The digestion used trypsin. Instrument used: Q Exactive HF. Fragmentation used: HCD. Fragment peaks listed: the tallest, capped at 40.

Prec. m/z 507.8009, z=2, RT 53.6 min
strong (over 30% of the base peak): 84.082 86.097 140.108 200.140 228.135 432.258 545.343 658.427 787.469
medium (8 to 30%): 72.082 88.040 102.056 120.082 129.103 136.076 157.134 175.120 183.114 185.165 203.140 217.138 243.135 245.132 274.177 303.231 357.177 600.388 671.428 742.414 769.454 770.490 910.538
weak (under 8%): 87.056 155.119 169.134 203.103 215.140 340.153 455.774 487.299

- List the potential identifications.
  NLELLSVAR
How sure: 99%

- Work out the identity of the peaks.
  y7 at 787.47, a2 at 200.14, imm(L/I) at 86.10, y6 at 658.43, y5 at 545.34, b2 at 228.14, y4 at 432.26, b3 at 357.18, y1 at 175.12, imm(V) at 72.08, imm(E) at 102.06, b7 at 769.45, internal-LE at 243.14, b3-NH3 at 340.15, internal-LE-CO at 215.14, a1 at 87.06